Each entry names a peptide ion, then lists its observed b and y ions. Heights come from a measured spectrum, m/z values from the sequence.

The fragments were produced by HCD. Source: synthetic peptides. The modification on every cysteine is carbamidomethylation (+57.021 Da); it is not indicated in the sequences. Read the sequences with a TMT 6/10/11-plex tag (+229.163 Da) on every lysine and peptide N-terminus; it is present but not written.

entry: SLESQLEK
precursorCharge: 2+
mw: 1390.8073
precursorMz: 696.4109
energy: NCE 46
peaks:
  317.202: 1000  # b1
  376.276: 490  # y1
  430.286: 370  # b2
  505.318: 220  # y2
  559.329: 490  # b3
  618.402: 160  # y3
  646.361: 260  # b4
  774.419: 250  # b5
  833.493: 70  # y5
  887.504: 60  # b6
  962.536: 30  # y6
  1016.546: 30  # b7
  1075.620: 10  # y7

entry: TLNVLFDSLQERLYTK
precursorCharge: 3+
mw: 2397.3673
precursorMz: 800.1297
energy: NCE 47
peaks:
  331.218: 670  # b1
  376.276: 420  # y1
  444.302: 350  # b2
  455.290: 50  # y5^2+
  477.323: 310  # y2
  558.345: 1000  # b3
  640.387: 320  # y3
  657.413: 590  # b4
  683.898: 130  # y9^2+
  753.471: 200  # y4
  770.497: 290  # b5
  909.572: 30  # y5
  917.566: 30  # b6
  1032.593: 120  # b7
  1119.625: 40  # b8
  1366.789: 40  # y9

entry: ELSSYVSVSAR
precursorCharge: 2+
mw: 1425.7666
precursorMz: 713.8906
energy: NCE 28
peaks:
  175.119: 1000  # y1
  359.213: 839  # b1
  472.297: 428  # b2
  519.289: 214  # y5
  559.329: 375  # b3
  618.357: 250  # y6
  781.420: 214  # y7
  809.424: 286  # b5
  868.452: 411  # y8
  908.493: 375  # b6
  955.484: 607  # y9
  995.525: 196  # b7
  1068.568: 554  # y10
  1094.593: 268  # b8
  1181.625: 214  # b9
  1252.662: 250  # b10

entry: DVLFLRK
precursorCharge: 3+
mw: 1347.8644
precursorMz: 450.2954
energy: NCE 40
peaks:
  266.692: 30  # y2^2+
  323.234: 40  # y3^2+
  345.197: 840  # b1
  376.276: 610  # y1
  396.768: 50  # y4^2+
  444.266: 1000  # b2
  453.310: 60  # y5^2+
  487.305: 40  # b6^2+
  502.845: 360  # y6^2+
  532.377: 20  # y2
  557.350: 950  # b3
  645.461: 10  # y3
  704.418: 360  # b4
  792.529: 20  # y4
  817.502: 70  # b5
  905.613: 20  # y5

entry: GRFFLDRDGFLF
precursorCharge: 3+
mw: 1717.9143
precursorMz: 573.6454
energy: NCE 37
peaks:
  166.086: 1000  # y1
  222.150: 471  # b2^2+
  279.170: 353  # y2
  287.192: 59  # b1
  369.218: 59  # b4^2+
  425.760: 88  # b5^2+
  443.293: 59  # b2
  483.274: 882  # b6^2+
  561.325: 265  # b7^2+
  618.838: 147  # b8^2+
  647.349: 177  # b9^2+
  720.883: 353  # b10^2+
  754.388: 559  # y6
  777.425: 118  # b11^2+
  869.415: 235  # y7
  965.541: 118  # b6
  982.499: 294  # y8
  1129.568: 235  # y9
  1276.636: 412  # y10

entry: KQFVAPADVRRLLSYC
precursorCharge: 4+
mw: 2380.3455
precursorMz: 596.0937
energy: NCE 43
peaks:
  179.048: 510  # y1
  294.218: 60  # b1^2+
  342.112: 120  # y2
  358.247: 170  # b2^2+
  429.144: 20  # y3
  431.781: 480  # b3^2+
  481.315: 390  # b4^2+
  484.261: 10  # y7^2+
  516.834: 390  # b5^2+
  524.320: 10  # b10^3+
  533.795: 1000  # y8^2+
  565.360: 30  # b6^2+
  587.428: 40  # b1
  600.879: 40  # b7^2+
  658.392: 320  # b8^2+
  707.927: 10  # b9^2+
  710.872: 20  # y12^2+
  715.487: 40  # b2
  760.406: 10  # y13^2+
  811.413: 30  # y6
  862.555: 60  # b3
  897.970: 10  # y15^2+
  961.624: 40  # b4
  1032.661: 40  # b5

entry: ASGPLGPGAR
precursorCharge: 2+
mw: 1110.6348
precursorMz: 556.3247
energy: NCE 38
peaks:
  175.119: 1000  # y1
  229.130: 100  # y5^2+
  301.207: 370  # b1
  303.178: 90  # y3
  388.239: 230  # b2
  400.230: 180  # y4
  445.261: 360  # b3
  457.252: 190  # y5
  542.314: 60  # b4
  655.398: 530  # b5
  667.389: 170  # y7
  712.419: 730  # b6
  724.410: 280  # y8
  811.442: 460  # y9
  866.493: 170  # b8

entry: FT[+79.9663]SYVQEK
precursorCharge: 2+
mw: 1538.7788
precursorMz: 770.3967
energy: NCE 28
peaks:
  376.276: 420  # y1
  377.239: 350  # b1
  505.318: 170  # y2
  558.253: 350  # b2
  633.377: 350  # y3
  645.285: 60  # b3
  732.445: 310  # y4
  808.348: 90  # b4
  895.509: 180  # y5
  907.416: 110  # b5
  982.541: 1000  # y6
  1035.475: 50  # b6
  1163.555: 20  # y7
  1164.518: 80  # b7

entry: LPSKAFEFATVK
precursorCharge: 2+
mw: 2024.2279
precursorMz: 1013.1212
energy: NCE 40
peaks:
  343.254: 1000  # b1
  376.276: 710  # y1
  440.307: 40  # b2
  475.344: 250  # y2
  527.339: 60  # b3
  551.855: 20  # b6^2+
  576.392: 280  # y3
  616.376: 90  # b7^2+
  647.429: 170  # y4
  689.910: 80  # b8^2+
  725.429: 70  # b9^2+
  749.955: 30  # y9^2+
  775.953: 40  # b10^2+
  793.471: 40  # y10^2+
  794.497: 190  # y5
  841.998: 490  # y11^2+
  884.597: 200  # b4
  923.540: 140  # y6
  955.634: 180  # b5
  1070.608: 130  # y7
  1102.703: 120  # b6
  1141.646: 120  # y8
  1231.745: 200  # b7
  1378.813: 120  # b8
  1449.851: 90  # b9
  1498.903: 20  # y9
  1550.898: 50  # b10
  1585.935: 30  # y10
  1649.967: 20  # b11
  1682.988: 150  # y11

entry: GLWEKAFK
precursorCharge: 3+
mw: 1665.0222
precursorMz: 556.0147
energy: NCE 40
peaks:
  287.192: 780  # b1
  376.276: 880  # y1
  400.276: 860  # b2
  476.323: 530  # y4^2+
  523.344: 930  # y2
  536.831: 360  # b5^2+
  540.845: 270  # y5^2+
  572.350: 380  # b6^2+
  586.355: 510  # b3
  594.381: 1000  # y3
  633.884: 570  # y6^2+
  645.884: 250  # b7^2+
  690.426: 180  # y7^2+
  715.398: 720  # b4
  951.639: 120  # y4
  1080.682: 90  # y5
  1266.761: 50  # y6

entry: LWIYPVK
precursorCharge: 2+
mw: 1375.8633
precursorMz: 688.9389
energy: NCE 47
peaks:
  343.254: 1000  # b1
  376.276: 520  # y1
  475.344: 90  # y2
  529.334: 520  # b2
  572.397: 420  # y3
  642.418: 170  # b3
  735.460: 130  # y4
  805.481: 40  # b4
  848.544: 10  # y5